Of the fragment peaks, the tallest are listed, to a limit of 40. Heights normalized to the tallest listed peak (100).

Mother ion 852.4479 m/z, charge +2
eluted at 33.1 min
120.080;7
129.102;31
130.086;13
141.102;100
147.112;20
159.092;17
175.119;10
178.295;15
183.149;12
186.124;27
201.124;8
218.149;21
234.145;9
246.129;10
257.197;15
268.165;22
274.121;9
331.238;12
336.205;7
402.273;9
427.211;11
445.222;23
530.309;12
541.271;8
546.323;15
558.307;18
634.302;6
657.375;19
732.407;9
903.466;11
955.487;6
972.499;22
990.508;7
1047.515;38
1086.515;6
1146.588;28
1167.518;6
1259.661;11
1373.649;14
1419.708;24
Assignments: y1 = 147.112 | y2 = 218.149 | y3 = 331.238 | y4 = 402.273 | y6 = 546.323 | y7 = 732.407 | y9 = 903.466 | y10 = 990.508 | y11 = 1047.515 | y12 = 1146.588 | y13 = 1259.661 | y14 = 1419.708 | b1 = 186.124 | b3 = 445.222 | b4 = 558.307 | b5 = 657.375 | b9 = 972.499 | b13 = 1373.649 | y1-H2O = 129.102 | y1-NH3 = 130.086 | y2-NH3 = 201.124 | b2-NH3 = 268.165 | b3-H2O = 427.211 | b4-NH3 = 541.271 | a2 = 257.197 | a4 = 530.309 | int C[Carbamidomethyl]I-CO = 246.129 | int C[Carbamidomethyl]I = 274.121 | imm. W = 159.092
ID: [Carbamidomethyl]-KVC[Carbamidomethyl]IVGSGNWGSAIAK, probability 45% / K[Carbamidomethyl]VC[Carbamidomethyl]IVGSGNWGSAIAK, probability 45%
Protein: Glycerol-3-phosphate dehydrogenase [NAD(+)], cytoplasmic (Gpd1, P13707)
Protein positions: 5-20

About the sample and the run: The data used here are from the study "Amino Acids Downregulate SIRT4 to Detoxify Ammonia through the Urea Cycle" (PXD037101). Species: Mus musculus. The sample: material: liver; extract: carbamyl-lysine peptide immunoenrichment. Cleaved with trypsin. Instrument used: Orbitrap Fusion Lumos. Fragmentation used: HCD.